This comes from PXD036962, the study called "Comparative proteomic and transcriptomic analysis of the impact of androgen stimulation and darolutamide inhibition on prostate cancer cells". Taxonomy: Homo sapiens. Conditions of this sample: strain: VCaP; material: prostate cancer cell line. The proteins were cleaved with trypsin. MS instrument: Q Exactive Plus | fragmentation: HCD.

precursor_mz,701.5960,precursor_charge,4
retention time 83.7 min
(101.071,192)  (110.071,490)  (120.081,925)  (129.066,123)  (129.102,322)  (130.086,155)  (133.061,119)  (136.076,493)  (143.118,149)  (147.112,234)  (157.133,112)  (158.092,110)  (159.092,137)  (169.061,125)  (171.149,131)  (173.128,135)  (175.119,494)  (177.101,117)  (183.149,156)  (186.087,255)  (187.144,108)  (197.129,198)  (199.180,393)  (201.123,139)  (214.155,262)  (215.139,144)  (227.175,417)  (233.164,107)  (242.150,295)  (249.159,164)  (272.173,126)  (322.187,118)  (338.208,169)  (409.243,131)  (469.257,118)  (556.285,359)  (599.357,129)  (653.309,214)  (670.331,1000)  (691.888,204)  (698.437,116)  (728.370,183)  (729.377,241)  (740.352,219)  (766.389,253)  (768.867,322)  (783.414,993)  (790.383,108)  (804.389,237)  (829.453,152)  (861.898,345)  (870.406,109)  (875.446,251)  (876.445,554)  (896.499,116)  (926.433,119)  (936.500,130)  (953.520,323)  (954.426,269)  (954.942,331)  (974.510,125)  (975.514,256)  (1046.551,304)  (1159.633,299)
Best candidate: LLLQHAMEHGSFDGADQGLLNSFFR [secure]
Mods: none | Elemental formula: C125H187N35O37S | Calculated monoisotopic mass: 2802.3548 Da | Precursor error: +0.0 ppm | Matched intensity: 54% | Bond coverage: 14 of 24 | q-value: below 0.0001 | Organism: Homo sapiens | Observed mass: 2802.355 Da
Peak annotations: Imm-Q = 101.071, Imm-H = 110.071, Imm-F = 120.081, internal GA = 129.066, y1-NH3+ = 158.092, y1+ = 175.119, internal QG = 186.087, a2+ = 199.180, internal LQ-CO = 214.155, b2+ = 227.175, internal LQ = 242.150, y2+ = 322.187, y3+ = 469.257, y4+ = 556.285, y5-NH3+ = 653.309, y5+ = 670.331, b13++ = 740.352, y6-NH3+ = 766.389, b14++ = 768.867, y6+ = 783.414, b15++ = 804.389, b16++ = 861.898, y7+ = 896.499, b8+ = 936.500, y8+ = 953.520